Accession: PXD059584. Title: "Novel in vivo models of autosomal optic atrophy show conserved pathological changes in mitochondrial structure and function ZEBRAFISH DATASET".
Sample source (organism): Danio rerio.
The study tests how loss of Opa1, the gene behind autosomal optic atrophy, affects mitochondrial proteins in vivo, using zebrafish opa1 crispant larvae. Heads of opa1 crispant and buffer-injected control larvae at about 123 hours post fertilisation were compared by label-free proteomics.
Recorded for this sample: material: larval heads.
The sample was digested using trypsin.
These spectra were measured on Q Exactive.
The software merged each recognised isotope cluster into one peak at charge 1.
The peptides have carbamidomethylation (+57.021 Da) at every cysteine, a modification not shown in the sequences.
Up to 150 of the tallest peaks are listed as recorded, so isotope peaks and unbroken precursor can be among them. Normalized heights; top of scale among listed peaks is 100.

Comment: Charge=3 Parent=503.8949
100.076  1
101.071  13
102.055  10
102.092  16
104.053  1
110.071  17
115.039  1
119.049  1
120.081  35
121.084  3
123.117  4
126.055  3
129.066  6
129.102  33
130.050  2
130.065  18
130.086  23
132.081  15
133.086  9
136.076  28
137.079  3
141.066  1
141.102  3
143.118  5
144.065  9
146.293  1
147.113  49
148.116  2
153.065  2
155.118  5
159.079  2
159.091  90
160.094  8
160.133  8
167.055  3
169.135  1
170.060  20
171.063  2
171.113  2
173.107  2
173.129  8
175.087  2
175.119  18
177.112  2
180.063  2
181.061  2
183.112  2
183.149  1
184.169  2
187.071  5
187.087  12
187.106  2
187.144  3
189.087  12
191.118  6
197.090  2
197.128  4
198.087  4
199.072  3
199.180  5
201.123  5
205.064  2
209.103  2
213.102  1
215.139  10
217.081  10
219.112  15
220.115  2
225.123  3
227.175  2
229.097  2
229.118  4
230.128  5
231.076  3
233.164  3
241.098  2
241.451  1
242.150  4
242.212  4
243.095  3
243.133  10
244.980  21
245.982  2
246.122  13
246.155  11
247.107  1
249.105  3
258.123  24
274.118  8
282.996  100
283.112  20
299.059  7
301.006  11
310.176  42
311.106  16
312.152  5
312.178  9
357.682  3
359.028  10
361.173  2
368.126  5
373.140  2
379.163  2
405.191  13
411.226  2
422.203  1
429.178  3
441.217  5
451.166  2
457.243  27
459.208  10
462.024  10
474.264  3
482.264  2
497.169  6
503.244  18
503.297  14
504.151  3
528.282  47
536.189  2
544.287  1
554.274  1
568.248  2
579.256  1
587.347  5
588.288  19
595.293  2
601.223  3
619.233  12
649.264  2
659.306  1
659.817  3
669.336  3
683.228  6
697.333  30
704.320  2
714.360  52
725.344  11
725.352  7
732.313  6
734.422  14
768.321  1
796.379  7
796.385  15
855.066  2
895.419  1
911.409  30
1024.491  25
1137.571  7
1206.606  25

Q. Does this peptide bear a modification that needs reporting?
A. Yep: oxidation on M1.

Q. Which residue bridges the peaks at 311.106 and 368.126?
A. A difference of 57.020 is observed; it matches glycine (G), residue mass 57.021.

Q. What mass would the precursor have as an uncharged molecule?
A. Applying (m/z − 1.00728) × 3 yields 1508.663 Da.

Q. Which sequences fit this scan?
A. M[+15.9949]YGEEGLWAFYK
ID confidence: near certain

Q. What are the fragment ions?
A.
102.055: E immonium
104.053: M immonium
120.081: F immonium
121.084: F immonium 13C
129.102: y1-H2O
130.086: y1-NH3
136.076: Y immonium
137.079: Y immonium 13C
147.113: y1
148.116: y1 13C
159.091: W immonium
160.094: W immonium 13C
247.107: b2-CH4SO
283.112: a2
310.176: y2
311.106: b2
357.682: y5^2+
368.126: b3
405.191: int(WAF)
457.243: y3
497.169: b4
528.282: y4
619.233: b6-CH4SO
683.228: b6
697.333: y5-NH3
714.360: y5

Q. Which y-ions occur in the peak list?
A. y1, y2, y3, y4 and y5.